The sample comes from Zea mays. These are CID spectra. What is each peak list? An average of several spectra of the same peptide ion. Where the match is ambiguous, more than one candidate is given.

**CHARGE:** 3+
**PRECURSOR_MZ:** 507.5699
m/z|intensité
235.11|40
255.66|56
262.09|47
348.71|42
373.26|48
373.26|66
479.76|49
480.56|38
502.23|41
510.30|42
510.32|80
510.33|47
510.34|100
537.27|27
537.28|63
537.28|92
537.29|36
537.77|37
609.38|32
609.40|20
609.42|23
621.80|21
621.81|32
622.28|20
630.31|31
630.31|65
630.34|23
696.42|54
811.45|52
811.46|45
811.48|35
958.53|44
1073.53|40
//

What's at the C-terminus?
Arginine (R)

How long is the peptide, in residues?
Peptide length = 12 residues.

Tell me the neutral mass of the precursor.
1519.688 Da, the result of (m/z minus 1.00728) times 3.

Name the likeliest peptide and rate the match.
M[Oxidation]NWDFDSVHVVR - 99%

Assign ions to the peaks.
- 373.26: y3
- 510.32: y4
- 255.66: y4 2+
- 609.38: y5
- 696.42: y6
- 348.71: y6 2+
- 811.45: y7
- 958.53: y8
- 479.76: y8 2+
- 1073.53: y9
- 537.28: y9 2+
- 630.31: y10 2+
- 262.09: b2
- 621.80: y10-NH3 2+
- 537.77: y9 2+ isotope

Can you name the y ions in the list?
y3, y4, y5, y6, y7, y8, y9 and y10.